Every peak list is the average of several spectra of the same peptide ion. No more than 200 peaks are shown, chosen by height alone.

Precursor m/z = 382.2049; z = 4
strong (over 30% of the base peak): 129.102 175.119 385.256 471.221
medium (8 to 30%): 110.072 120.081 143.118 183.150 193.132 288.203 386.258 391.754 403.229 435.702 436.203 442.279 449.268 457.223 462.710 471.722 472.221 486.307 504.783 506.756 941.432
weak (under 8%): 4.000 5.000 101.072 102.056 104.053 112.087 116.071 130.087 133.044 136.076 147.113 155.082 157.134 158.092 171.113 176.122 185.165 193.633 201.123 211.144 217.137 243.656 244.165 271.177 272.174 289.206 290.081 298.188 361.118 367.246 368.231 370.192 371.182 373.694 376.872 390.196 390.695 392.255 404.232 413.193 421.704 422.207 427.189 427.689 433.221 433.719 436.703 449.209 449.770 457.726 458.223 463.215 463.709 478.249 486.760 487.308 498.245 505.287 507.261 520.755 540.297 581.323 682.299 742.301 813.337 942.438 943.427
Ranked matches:
#1 KMLAHC(cam)EAVTPIR, near certain
Modifications: carbamidomethylation on C6 | Monoisotopic mass: 1524.7905 Da | Matched intensity: 66% | Backbone bonds with an ion: 8 of 12 | Protein match: Enoyl-[acyl-carrier-protein] reductase [NADH] FabI (fabI, P0AEK4)
Matched peaks: 175.119 [y1]; 288.203 [y2]; 385.256 [y3]; 193.132 [y3²⁺]; 486.307 [y4]; 243.656 [y4²⁺]; 581.323 [b5]; 371.182 [b6²⁺]; 435.702 [b7²⁺]; 941.432 [b8]; 471.221 [b8²⁺]; 520.755 [b9²⁺]; 158.092 [y1-NH3]; 271.177 [y2-NH3]; 367.246 [y3-H2O]; 368.231 [y3-NH3]; 427.189 [b7-NH3²⁺]; 462.710 [b8-NH3²⁺]; 143.118 [int(AV-CO)]; 171.113 [int(AV)]; 183.150 [int(PI-CO)]; 201.123 [int(VT)]; 211.144 [int(PI)]; 290.081 [int(C(cam)E)]; 361.118 [int(C(cam)EA)]; 102.056 [imm E]; 104.053 [imm M]; 110.072 [imm H]; 112.087 [imm R-NH3]; 133.044 [imm C(cam)]; 176.122 [y1+i]; 193.633 [y3²⁺+i]; 289.206 [y2+i]; 386.258 [y3+i]; 427.689 [b7-NH3²⁺+i]; 436.203 [b7²⁺+i]; 436.703 [b7²⁺+2i]; 463.215 [b8-NH3²⁺+i]; 463.709 [b8-NH3²⁺+2i]; 471.722 [b8²⁺+i]; 472.221 [b8²⁺+2i]; 487.308 [y4+i]; 942.438 [b8+i]; 943.427 [b8+2i]

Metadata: Sampled organism(s): Escherichia coli. The fragments were produced by HCD.